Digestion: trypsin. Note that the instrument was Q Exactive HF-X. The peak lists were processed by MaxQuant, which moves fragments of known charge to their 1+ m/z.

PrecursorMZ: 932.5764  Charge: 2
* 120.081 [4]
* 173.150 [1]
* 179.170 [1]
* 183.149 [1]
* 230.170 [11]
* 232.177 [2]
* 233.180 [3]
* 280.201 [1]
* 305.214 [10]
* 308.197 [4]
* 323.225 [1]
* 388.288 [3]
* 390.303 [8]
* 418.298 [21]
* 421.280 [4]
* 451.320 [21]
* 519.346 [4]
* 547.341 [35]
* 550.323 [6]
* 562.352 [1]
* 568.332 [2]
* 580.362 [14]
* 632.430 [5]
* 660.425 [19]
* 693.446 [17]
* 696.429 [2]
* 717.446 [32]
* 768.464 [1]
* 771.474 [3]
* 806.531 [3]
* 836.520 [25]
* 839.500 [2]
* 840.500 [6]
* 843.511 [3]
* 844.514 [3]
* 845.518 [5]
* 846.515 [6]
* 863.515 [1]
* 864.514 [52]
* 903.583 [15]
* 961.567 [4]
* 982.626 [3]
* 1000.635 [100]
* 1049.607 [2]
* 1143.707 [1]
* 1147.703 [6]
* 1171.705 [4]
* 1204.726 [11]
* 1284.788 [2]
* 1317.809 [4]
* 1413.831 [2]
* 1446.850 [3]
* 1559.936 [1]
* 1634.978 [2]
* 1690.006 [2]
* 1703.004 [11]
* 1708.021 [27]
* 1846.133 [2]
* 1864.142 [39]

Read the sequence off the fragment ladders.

The neutral mass of the precursor (m/z 932.5764, 2+) is 1863.138 Da.

y ladder, starting at 19.018 for water plus a proton, read from the C-terminus:
y1 451.320: +432.302 = K(+304.21)
y2 580.362: +129.042 = E
y3 693.446: +113.084 = L/I
y4 806.531: +113.085 = L/I
y5 903.583: +97.052 = P
y6 1000.635: +97.052 = P
y7 1147.703: +147.068 = F
y8 1204.726: +57.023 = G
y9 1317.809: +113.083 = L/I
y10 1446.850: +129.041 = E
Between the last y ion and the whole peptide (MH+): 417.30 = L/I with the terminal +304.21

b series | from N-terminus | start H+ (1.007):
b1 418.298: +417.291 = L/I with the terminal +304.21
b2 547.341: +129.043 = E
b3 660.425: +113.084 = L/I
b4 717.446: +57.021 = G
b5 864.514: +147.068 = F
b6 961.567: +97.053 = P
b8 1171.705: +210.138 = perhaps L/I + P (order unknown)
b9 1284.788: +113.083 = L/I
b10 1413.831: +129.043 = E
From the last b ion to the whole peptide (MH+, less water): 432.30 = K(+304.21)

The match is the peptide (+304.21)-LEIGFPPILEK(+304.21). Its calculated mass is 1863.137 Da. The ladders do not distinguish L from I.

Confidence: confident
Ion assignments: 120.081 -> immonium F | 305.214 -> cleaved tag | 308.197 -> PPI internal | 390.303 -> a(1)+ | 418.298 -> b(1)+ | 421.280 -> PPIL internal | 451.320 -> y(1)+ | 519.346 -> a(2)+ | 547.341 -> b(2)+ | 550.323 -> PPILE internal | 562.352 -> y(2)-H2O+ | 580.362 -> y(2)+ | 632.430 -> a(3)+ | 660.425 -> b(3)+ | 693.446 -> y(3)+ | 717.446 -> b(4)+ | 806.531 -> y(4)+ | 836.520 -> a(5)+ | 864.514 -> b(5)+ | 903.583 -> y(5)+ | 961.567 -> b(6)+ | 982.626 -> y(6)-H2O+ | 1000.635 -> y(6)+ | 1143.707 -> a(8)+ | 1147.703 -> y(7)+ | 1171.705 -> b(8)+ | 1204.726 -> y(8)+ | 1284.788 -> b(9)+ | 1317.809 -> y(9)+ | 1413.831 -> b(10)+ | 1446.850 -> y(10)+ | 1864.142 -> precursor+